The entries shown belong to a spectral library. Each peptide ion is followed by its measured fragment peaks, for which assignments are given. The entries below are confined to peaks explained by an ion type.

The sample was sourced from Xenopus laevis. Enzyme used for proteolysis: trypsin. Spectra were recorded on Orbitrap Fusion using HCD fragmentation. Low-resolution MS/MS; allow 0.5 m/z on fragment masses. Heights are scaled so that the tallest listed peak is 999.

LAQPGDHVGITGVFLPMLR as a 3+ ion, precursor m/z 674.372
157.09 341 a2 or y1-H2O
175.07 224 y1
185.09 261 b2
313.19 134 b3
499.20 147 y4-NH3
516.23 896 y4
517.19 395 y4 13C
629.35 312 y5
720.78 125 y13++
776.44 600 y6
777.43 343 y6 13C
806.62 138 y15++
846.44 122 y16-NH3++ or y16-H2O++
855.28 999 y16++
875.46 152 y7 or b9
932.58 257 y8
954.92 131 y18++
1033.58 337 y9
1203.66 497 y11
1204.70 443 y11 13C
How sure: confident

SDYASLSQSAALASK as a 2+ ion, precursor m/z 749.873
129.07 208 y1-H2O
136.06 999 Y immonium
147.06 185 y1
203.04 217 b2
234.13 165 y2
305.14 193 y3
366.09 369 b3
418.19 152 y4
437.09 132 b4
489.16 149 y5
506.13 112 b5-H2O
560.33 106 y6
647.36 170 y7
775.37 124 y8
862.42 583 y9
863.42 266 y9 13C
975.47 238 y10
976.54 124 y10 13C
1045.50 87 y11-NH3
1062.54 450 y11
1063.52 334 y11 13C
1133.55 217 y12
1134.55 140 y12 13C
How sure: confident

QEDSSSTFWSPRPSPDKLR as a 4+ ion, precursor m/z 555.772
120.17 129 F immonium
159.06 215 W immonium
175.03 156 y1
230.17 54 a2
241.03 80 b2-NH3
258.03 53 b2
416.22 155 y3
417.30 59 y3 13C
443.18 77 b4-NH3
533.34 213 y9++
576.92 632 y10++
669.99 999 y11++
717.20 49 b7-H2O
718.31 63 b7-NH3
743.57 379 y12++
794.09 186 y13++
812.41 57 y7
837.63 124 y14++
How sure: confident

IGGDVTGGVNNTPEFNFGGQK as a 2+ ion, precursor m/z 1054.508
129.04 206 y1-H2O
343.17 279 b4
389.26 350 y4
414.16 159 a5
442.16 105 b5
525.14 108 b6-H2O
536.32 191 y5
657.41 109 b8
797.41 156 y7
1023.47 999 y9
1024.39 811 y9 13C
1046.47 116 precursor-NH3++
1124.58 327 y10
1125.48 230 y10 13C
1352.58 391 y12
1353.54 322 y12 13C
1451.69 105 y13
1565.66 126 y15
1666.75 208 y16
How sure: confident